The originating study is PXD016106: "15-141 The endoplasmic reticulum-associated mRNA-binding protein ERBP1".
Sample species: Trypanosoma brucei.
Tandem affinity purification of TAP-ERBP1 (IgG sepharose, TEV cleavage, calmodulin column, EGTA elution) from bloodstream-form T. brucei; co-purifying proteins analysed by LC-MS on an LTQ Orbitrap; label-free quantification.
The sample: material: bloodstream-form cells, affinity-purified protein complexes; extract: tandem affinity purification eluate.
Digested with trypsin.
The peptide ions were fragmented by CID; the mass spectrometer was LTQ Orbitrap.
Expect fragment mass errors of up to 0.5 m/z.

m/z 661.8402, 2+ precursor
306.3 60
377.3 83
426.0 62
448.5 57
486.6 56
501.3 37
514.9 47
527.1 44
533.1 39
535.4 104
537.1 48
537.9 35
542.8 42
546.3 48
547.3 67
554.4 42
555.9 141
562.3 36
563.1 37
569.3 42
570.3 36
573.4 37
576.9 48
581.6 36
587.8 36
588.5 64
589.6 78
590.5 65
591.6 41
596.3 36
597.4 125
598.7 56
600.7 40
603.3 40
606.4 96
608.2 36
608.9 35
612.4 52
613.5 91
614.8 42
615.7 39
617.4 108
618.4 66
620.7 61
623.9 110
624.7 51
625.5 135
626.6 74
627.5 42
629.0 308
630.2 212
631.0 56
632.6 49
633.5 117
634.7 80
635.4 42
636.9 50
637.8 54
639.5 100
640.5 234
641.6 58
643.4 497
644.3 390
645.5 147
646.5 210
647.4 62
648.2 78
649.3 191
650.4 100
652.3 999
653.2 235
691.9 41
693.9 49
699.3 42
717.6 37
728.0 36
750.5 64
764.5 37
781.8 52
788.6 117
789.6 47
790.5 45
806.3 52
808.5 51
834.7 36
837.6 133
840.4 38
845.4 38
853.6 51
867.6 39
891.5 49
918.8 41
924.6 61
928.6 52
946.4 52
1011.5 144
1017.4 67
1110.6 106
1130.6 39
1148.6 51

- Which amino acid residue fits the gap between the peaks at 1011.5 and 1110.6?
  The gap is 99.1, which matches valine (V), residue mass 99.1.

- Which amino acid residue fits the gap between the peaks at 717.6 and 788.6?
  The gap comes to 71.0. The residue that fits is alanine (A), residue mass 71.0.

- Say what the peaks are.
  306.3 -> y2; 377.3 -> y3; 448.5 -> y4; 535.4 -> y5; 606.4 -> y6; 750.5 -> y8; 837.6 -> y9; 1011.5 -> y11; 1110.6 -> y12; 555.9 -> y12^2; 573.4 -> b6; 717.6 -> b8; 788.6 -> b9; 946.4 -> b11; 1148.6 -> b13; 646.5 -> y7-17; 928.6 -> b11-18; 1130.6 -> b13-18; 647.4 -> y7-17 isotope; 789.6 -> b9 isotope

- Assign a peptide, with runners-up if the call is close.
  VIVSSSSGASAAMR (confidence 0.99)

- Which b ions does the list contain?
  b6, b8, b9, b11 and b13.

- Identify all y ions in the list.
  y2, y3, y4, y5, y6, y8, y9, y11 and y12.

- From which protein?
  Acetyl-CoA carboxylase, putative (Tb08.10K10.720, Q57YR7), residues 1309 to 1322.

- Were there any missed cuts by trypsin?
  No, none.